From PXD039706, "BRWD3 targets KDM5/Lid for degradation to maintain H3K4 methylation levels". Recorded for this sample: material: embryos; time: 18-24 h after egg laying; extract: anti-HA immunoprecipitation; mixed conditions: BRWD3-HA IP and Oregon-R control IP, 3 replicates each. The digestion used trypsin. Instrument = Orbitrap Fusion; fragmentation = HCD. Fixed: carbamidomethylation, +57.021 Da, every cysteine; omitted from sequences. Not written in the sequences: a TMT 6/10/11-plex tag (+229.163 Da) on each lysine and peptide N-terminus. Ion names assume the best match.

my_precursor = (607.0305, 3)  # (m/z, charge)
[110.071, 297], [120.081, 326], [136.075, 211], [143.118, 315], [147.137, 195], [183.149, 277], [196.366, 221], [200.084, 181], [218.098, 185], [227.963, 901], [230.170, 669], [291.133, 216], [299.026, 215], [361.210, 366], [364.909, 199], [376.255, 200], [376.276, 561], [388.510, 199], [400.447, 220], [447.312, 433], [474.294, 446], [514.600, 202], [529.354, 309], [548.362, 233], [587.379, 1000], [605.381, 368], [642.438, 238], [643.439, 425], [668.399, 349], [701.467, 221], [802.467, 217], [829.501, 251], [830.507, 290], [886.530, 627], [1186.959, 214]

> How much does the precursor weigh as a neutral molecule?
The neutral mass is 1818.070 Da, from (m/z − 1.00728) × 3.

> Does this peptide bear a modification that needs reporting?
No reportable modification.

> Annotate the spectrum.
| m/z | ion |
|---|---|
| 230.17 | cleaved tag |
| 361.21 | b(1) |
| 376.28 | y(1) |
| 447.31 | y(2) |
| 474.29 | b(2) |
| 548.36 | y(3) |
| 587.38 | b(3) |
| 605.38 | y(4) |
| 802.47 | y(6)-H2O |
| 829.50 | b(5) |
| 886.53 | b(6) |

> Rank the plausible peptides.
MILLEGINTGTAK
Est. probability: 99%

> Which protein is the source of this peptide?
Nuclear pore membrane glycoprotein 210 (Gp210, A1Z6H7), residues 197 to 209.

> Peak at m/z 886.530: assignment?
The annotation at m/z 886.530 is b(6), which stands for the first 6 residues (MILLEG), charge 1+.